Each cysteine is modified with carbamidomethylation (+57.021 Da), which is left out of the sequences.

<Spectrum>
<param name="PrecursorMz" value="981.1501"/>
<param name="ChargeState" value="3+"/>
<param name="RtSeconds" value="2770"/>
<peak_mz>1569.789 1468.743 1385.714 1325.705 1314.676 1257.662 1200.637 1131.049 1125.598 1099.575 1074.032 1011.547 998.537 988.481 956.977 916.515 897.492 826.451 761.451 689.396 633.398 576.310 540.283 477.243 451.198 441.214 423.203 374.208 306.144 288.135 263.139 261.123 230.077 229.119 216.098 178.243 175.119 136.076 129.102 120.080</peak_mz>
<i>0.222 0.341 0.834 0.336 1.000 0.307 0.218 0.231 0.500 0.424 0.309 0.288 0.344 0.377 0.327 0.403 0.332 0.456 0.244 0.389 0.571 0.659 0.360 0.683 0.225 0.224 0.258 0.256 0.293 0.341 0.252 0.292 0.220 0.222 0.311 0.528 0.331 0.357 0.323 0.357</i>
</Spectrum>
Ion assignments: y1 +R = 175.119 | y4 +STN = 477.243 | y5 +V = 576.310 | y6 +I = 689.396 | y7 +H = 826.451 | y8 +A = 897.492 | y9 +T = 998.537 | y10 +T = 1099.575 | y11 +T = 1200.637 | y12 +G = 1257.662 | y13 +G = 1314.676 | y14 +A = 1385.714 | y20++ = 988.481 | y23++ +DGI = 1131.049 | b3 +FGT = 306.144 | y15-CH4SO = 1468.743 | b3-H2O = 288.135 | b4-H2O = 451.198 | LD internal = 229.119 | GGD internal = 230.077 | YV internal = 263.139 | Imm-F = 120.080 | Imm-Y = 136.076
Possible sequences:
1) FGTYVLDGIGGDITM(ox)AGGTTTAHIVSTNR, probability 99%
Elemental formula: C126H201N35O44S
Calculated mass: 2940.4287 Da
Error: -0.1 ppm
Another precursor seems to contribute: NTGTDFTVNSYGAPYILK (2+, m/z 980.99): b2 = 216.098 | y5 = 633.398 | y9 = 1011.547 | y10 = 1125.598 | y12 = 1325.705

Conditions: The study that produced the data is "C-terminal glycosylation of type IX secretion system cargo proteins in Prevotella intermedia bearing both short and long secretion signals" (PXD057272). Source organism: Prevotella intermedia ATCC 25611 = DSM 20706. Conditions of this sample: strain: ATCC 25611; medium: brain-heart infusion and tryptic soy broth with hemin, vitamin K and cysteine; time: 24 h growth. Proteolysis: trypsin. Acquired on Orbitrap Fusion Lumos.